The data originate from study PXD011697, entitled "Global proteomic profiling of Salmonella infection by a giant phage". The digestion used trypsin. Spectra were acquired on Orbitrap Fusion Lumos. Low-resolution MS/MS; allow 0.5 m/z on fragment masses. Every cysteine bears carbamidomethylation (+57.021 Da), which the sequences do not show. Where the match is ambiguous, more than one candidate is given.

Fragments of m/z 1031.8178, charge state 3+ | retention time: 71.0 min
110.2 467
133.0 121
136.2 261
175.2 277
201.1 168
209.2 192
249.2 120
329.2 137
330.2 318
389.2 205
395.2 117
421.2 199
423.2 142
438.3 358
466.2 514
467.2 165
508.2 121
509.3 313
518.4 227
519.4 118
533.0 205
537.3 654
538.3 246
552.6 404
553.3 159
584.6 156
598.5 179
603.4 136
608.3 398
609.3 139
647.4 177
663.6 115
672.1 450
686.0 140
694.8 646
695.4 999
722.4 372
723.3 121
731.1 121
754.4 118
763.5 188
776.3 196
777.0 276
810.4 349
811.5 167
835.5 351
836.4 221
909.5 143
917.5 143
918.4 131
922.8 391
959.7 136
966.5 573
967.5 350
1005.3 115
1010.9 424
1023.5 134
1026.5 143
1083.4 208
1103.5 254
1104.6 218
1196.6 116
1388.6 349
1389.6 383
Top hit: AEQHAANLSCIM(+15.99)VTYPSTHGVYEETIR (near certain, 99%)
Modifications: oxidation on M12
Calculated mass: 3092.4332 Da
Explained intensity: 59%
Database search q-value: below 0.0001
Fragment matches: y_1+ 175.2; y_3+ 389.2; y_4+ 518.4; y_5+ 647.4; y_6+ 810.4; y_7+ 909.5; y_8+ 966.5; y_9+ 1103.5; y_9++ 552.6; y_12+ 1388.6; y_13++ 776.3; y_15+++ 584.6; y_24+++ 922.8; b_2+ 201.1; b_3+ 329.2; b_4+ 466.2; b_5+ 537.3; b_6+ 608.3; b_7+ 722.4; b_8+ 835.5; b_11++ 598.5; b_12++ 672.1; a_4+ 438.3; imm(H) 110.2; imm(Y) 136.2; b_4+ 13C 467.2; b_5+ 13C 538.3; b_6+ 13C 609.3; b_7+ 13C 723.3; y_6+ 13C 811.5; b_8+ 13C 836.4; y_8+ 13C 967.5; y_9+ 13C 1104.6